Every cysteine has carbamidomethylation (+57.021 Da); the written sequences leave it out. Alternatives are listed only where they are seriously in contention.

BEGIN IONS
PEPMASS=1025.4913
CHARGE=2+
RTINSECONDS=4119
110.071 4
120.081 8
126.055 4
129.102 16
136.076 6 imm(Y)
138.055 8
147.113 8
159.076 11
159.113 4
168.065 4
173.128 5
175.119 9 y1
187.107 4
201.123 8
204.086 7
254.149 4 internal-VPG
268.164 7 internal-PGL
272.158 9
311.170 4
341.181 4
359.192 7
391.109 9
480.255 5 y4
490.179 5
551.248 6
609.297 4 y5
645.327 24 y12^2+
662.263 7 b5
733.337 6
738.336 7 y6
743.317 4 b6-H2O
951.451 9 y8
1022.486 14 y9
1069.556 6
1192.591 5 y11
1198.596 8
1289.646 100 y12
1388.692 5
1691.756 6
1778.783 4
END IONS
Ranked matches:
- [Acetyl]-LSCCVVPGLANVEEYAAR 0.99
Elemental formula: C87H140N24O29S2; Matched intensity: 55%; Taxon: Homo sapiens; Precursor neutral mass: 2048.968 Da; Residues whose order the peaks leave open: L1-V5, G8-L9, N11-V12, Y15-A17

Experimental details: Species of origin: Homo sapiens. Experimental condition: material: ejaculated spermatozoa. MS2 fragmentation method: HCD.